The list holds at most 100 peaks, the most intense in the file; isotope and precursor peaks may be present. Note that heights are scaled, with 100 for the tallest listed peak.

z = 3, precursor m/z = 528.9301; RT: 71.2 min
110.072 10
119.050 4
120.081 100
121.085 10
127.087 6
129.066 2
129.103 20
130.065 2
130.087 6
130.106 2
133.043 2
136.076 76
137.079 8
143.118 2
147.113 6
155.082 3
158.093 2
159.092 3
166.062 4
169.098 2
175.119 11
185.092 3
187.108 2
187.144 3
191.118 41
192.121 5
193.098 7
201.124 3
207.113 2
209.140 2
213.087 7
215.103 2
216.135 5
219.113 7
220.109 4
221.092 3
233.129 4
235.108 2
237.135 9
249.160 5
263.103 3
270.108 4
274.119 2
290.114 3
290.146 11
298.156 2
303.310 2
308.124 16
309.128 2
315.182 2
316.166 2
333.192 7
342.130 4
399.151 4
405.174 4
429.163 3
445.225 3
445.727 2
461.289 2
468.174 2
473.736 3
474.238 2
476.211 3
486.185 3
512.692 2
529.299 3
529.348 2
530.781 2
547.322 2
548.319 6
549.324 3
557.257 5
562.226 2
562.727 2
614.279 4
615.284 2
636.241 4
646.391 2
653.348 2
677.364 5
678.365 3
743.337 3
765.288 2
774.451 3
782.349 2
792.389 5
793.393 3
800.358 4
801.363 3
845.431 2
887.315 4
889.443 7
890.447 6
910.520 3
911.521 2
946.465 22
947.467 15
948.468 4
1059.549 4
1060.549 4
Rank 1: AFSGYLGPDESKWK (prob. 0.99)
Molecular formula: C74H105N17O22
Share of listed intensity explained: 75%
Species: Mus musculus
Measured neutral mass: 1583.768 Da
Order not shown by the fragments: A1-F2, S3-Y5
Assigned peaks:
mz,ion
147.11,y1
333.19,y2
461.29,y3
548.32,y4
677.36,y5
792.39,y6
889.44,y7
445.23,y7²⁺
946.47,y8
473.74,y8²⁺
1059.55,y9
219.11,b2
129.10,y1-H2O
130.09,y1-NH3
315.18,y2-H2O
316.17,y2-NH3
191.12,a2
127.09,int GP-CO
155.08,int GP
185.09,int PD-CO
193.10,int GY-CO
207.11,int FS-CO
213.09,int PD
216.14,int SK
221.09,int GY
235.11,int FS
270.11,int GPD
290.11,int SGY-H2O
308.12,int SGY
342.13,int PDE
399.15,int GPDE
429.16,int PDES
557.26,int PDESK
743.34,int PDESKW
120.08,immonium F
136.08,immonium Y
159.09,immonium W
121.09,immonium F 13C
130.11,y1-H2O 13C
137.08,immonium Y 13C
192.12,a2 13C
309.13,int SGY 13C
445.73,y7²⁺ 13C
474.24,y8²⁺ 13C
549.32,y4 13C
678.37,y5 13C
793.39,y6 13C
890.45,y7 13C
947.47,y8 13C
948.47,y8 13C2
1060.55,y9 13C

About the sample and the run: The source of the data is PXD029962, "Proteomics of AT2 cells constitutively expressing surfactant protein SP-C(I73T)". Origin (species): Mus musculus. The sample: strain: C57BL/6J; material: isolated lung alveolar type 2 cells; genotype: Sftpc I73T knock-in with Emc3 deletion in AT2 cells (I73T/CreERT;Emc3 flox/flox). The digest was prepared with trypsin. The spectra come from Q Exactive HF, and fragmentation was by HCD.